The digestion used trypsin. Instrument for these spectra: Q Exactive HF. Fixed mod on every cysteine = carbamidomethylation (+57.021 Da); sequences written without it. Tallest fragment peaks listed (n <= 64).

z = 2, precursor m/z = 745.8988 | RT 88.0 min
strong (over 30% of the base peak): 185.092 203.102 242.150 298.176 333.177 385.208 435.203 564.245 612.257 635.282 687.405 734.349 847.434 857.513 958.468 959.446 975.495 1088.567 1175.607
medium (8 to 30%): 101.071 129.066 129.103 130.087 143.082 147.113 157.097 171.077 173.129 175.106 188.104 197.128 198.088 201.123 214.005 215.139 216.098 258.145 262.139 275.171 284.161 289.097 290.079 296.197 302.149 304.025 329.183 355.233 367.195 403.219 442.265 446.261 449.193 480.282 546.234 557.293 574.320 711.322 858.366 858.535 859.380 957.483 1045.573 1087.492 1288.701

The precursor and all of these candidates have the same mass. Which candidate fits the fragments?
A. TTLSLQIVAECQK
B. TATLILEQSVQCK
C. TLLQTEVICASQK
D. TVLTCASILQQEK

A (TTLSLQIVAECQK). Per candidate, the matched b and y ions number 13 for A, 2 for B, 4 for C and 2 for D.

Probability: 99%
Explained peaks: 147.11 is y1, 275.17 is y2, 435.20 is y3, 564.25 is y4, 635.28 is y5, 734.35 is y6, 847.43 is y7, 975.50 is y8, 1088.57 is y9, 1175.61 is y10, 1288.70 is y11, 203.10 is b2, 403.22 is b4, 129.10 is y1-H2O, 130.09 is y1-NH3, 258.15 is y2-NH3, 546.23 is y4-H2O, 957.48 is y8-H2O, 958.47 is y8-NH3, 185.09 is b2-H2O, 298.18 is b3-H2O, 385.21 is b4-H2O, 175.11 is a2, 173.13 is LS-CO internal, 197.13 is TL-H2O internal, 201.12 is LS internal, 215.14 is TL internal, 242.15 is LQ internal, 289.10 is CQ internal, 290.08 is EC internal, 329.18 is SLQ internal, 355.23 is LQI internal, 442.27 is LSLQ internal, 101.07 is immonium Q
Probable co-eluting peptide: NTNDGMGIIQIADK, charge 2, m/z 745.37; its peaks: 216.10 is b2, 262.14 is y2, 333.18 is y3, 446.26 is y4, 574.32 is y5, 687.41 is y6, 857.51 is y8, 1045.57 is y10